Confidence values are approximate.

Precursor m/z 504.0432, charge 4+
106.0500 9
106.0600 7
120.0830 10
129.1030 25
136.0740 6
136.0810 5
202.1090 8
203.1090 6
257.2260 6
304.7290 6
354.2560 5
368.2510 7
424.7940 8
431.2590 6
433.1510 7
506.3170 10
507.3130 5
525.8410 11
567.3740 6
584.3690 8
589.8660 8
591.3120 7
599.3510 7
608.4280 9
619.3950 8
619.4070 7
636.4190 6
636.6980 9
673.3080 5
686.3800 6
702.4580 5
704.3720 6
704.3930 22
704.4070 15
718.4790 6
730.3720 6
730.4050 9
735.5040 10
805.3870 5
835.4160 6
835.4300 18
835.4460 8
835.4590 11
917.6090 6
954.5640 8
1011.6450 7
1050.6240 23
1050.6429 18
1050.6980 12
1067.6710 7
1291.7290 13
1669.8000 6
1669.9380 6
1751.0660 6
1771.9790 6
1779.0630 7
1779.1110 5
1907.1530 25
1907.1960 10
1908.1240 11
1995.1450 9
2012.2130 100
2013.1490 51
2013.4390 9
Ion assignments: y1 106.0500, y5 591.3120, y6 704.3930, y7 835.4300, b5 636.4190, b6 735.5040, b6²⁺ 368.2510, b7²⁺ 424.7940, b9 1050.6429, b10²⁺ 589.8660, b15 1779.0630, b16 1908.1240, b16²⁺ 954.5640, b16³⁺ 636.6980, y6-H2O 686.3800, b4-NH3 506.3170, b5-NH3 619.4070, b6-NH3 718.4790, b8-H2O 917.6090, a5 608.4280, a15 1751.0660, parent 2013.1490, b4-NH3+i 507.3130
Peptide: RRPIIVISDKMLRSLES (99%)
Modifications: none | Elemental formula: C87H157N27O25S | Mass error: -6.3 ppm | Explained intensity: 36% | Cleavages seen: 9 of 16 | Neutral mass: 2012.144 Da

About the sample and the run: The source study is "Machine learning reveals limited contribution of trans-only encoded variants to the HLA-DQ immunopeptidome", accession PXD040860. Species: Homo sapiens. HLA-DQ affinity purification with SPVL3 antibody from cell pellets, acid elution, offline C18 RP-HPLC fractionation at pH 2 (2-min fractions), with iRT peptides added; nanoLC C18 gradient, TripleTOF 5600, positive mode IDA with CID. Sample preparation did not include digestion with a protease. The instrument was TripleTOF 5600.